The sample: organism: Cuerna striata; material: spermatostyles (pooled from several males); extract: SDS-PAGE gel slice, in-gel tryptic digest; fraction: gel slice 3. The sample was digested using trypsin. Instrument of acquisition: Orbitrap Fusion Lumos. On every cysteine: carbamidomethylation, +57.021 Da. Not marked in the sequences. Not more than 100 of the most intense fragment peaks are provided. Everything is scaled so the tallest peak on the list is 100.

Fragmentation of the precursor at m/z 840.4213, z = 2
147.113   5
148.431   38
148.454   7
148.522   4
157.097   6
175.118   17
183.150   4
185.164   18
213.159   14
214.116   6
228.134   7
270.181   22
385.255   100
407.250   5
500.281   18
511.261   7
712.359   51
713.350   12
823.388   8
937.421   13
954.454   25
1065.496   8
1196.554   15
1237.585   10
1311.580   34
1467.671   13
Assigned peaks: 175.118 (y1); 385.255 (y3); 500.281 (y4); 712.359 (y6); 954.454 (y8); 1196.554 (y10); 1311.580 (y11); 1467.671 (y13); 213.159 (b2); 270.181 (b3); 937.421 (y8-NH3); 1065.496 (y9-NH3); 823.388 (b8-NH3); 185.164 (a2); 157.097 (internal GV)
Rank 1: VLGVDNQNQPDDPLR [99%]
PTMs: none | Molecular formula: C70H114N22O26 | Monoisotopic mass: 1678.8275 Da | Intensity explained: 77% | Bonds covered: 9 of 14 | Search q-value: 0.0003 | Protein: Mitochondrial coenzyme A transporter SLC25A42 (g.26076, A0A1B6EKT1) | Residues: 101-115 | Order taken from the database: V1-L2, N6-Q7, N8-Q9, P10-D11, P13-L14